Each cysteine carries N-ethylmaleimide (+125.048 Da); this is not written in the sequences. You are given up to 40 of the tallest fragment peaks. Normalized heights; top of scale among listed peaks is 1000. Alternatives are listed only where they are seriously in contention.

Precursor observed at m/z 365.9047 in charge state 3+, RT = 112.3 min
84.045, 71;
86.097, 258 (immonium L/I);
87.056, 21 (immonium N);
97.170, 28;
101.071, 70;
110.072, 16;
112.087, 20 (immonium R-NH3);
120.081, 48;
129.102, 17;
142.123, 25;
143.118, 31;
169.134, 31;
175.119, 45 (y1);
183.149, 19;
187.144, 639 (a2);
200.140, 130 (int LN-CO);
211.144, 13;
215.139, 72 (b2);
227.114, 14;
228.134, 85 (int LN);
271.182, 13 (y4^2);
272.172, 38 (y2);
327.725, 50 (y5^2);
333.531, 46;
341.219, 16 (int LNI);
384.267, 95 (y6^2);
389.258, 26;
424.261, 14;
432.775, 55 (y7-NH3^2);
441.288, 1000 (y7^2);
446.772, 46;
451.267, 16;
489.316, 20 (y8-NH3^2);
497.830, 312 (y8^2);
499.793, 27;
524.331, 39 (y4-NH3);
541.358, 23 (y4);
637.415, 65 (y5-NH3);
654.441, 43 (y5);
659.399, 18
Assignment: TLNILLRPR (99%)
Mods: none
Molecular formula: C49H90N16O12
Monoisotopic mass: 1094.6924 Da
Bonds covered: 7 of 8
Residues the ladder does not order: L6-R7

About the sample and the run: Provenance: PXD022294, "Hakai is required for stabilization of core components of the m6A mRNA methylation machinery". The sample originates from Drosophila melanogaster. Experimental condition: strain: S2R+; material: cells; genotype: control knockdown (lacZ dsRNA). For digestion, trypsin was used. The instrument was Q Exactive Plus, and the fragmentation method was HCD.